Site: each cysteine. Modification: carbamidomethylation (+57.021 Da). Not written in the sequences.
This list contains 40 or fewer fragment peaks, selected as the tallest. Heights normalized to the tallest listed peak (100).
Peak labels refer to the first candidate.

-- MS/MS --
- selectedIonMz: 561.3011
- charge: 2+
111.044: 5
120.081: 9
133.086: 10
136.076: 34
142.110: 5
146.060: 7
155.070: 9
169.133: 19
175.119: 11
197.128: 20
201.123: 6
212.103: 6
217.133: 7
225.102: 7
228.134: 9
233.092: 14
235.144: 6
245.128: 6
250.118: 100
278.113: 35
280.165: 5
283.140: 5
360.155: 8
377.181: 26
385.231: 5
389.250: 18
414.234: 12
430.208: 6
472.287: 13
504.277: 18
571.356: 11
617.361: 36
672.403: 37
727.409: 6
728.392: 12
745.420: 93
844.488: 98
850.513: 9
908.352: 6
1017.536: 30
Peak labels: 136.076 -> imm. Y, 175.119 -> y1, 228.134 -> int(VQ), 250.118 -> a2, 278.113 -> b2, 360.155 -> b3-NH3, 377.181 -> b3, 389.250 -> y3, 414.234 -> y7-NH3^2, 504.277 -> y4, 617.361 -> y5, 727.409 -> y6-H2O, 728.392 -> y6-NH3, 745.420 -> y6, 844.488 -> y7
First choice: NYVQIDITR, very strong
Mods: none; Calculated monoisotopic mass: 1120.5877 Da; Share of listed intensity explained: 66%; Backbone bonds with an ion: 6 of 8; Protein match: Nck-associated protein 1 (NCKAP1, Q9Y2A7); Taxon: Homo sapiens; Measured neutral mass: 1120.588 Da; Termini: one end was not made by the enzyme; Stretches of unproven order: N1-Y2, I7-T8

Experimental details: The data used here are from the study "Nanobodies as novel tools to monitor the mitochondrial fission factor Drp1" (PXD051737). In terms of species, the sample is from Homo sapiens. The sample: strain: U2OS; material: cell lysate pull-down (bound fraction); extract: nanotrap immunoprecipitation. The sample was digested using trypsin. MS instrument: Q Exactive HF. The software merged each recognised isotope cluster into one peak at charge 1.